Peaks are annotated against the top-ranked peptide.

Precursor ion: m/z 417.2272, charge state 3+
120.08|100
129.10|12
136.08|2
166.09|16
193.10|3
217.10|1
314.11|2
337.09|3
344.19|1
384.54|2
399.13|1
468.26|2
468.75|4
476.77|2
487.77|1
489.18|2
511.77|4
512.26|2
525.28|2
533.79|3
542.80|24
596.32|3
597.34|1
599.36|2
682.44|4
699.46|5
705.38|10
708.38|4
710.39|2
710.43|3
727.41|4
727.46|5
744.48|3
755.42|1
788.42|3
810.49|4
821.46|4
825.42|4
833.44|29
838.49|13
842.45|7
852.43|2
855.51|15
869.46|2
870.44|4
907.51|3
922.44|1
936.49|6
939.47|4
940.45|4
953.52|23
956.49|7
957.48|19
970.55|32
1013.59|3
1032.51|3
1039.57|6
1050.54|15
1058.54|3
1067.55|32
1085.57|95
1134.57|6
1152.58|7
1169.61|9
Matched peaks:
166.09,y(1) +F
727.46,b(6)
855.51,b(7) +Q
970.55,b(8) +D
542.80,b(9)++ +N
710.43,b(6)-NH3
838.49,b(7)-NH3
953.52,b(8)-NH3
476.77,b(8)-H2O++
533.79,b(9)-H2O++
699.46,a(6)
120.08,imm(F)
Possible sequences: {"KSKRNLQDNF": "probable"}
PTMs: none | Monoisotopic mass: 1248.6575 Da | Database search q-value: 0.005 | Protein: Signal transducer and activator of transcription 1-alpha/beta (STAT1, P42224)

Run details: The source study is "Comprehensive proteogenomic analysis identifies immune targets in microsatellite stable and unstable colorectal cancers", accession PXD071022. This one is from Homo sapiens. Experimental condition: material: primary tumor tissue (colon); clinical group: colorectal adenocarcinoma; extract: HLA class I peptides (W6/32 immunoprecipitation). Take into account that no protease digestion was applied to these peptides. The data come from Orbitrap Ascend.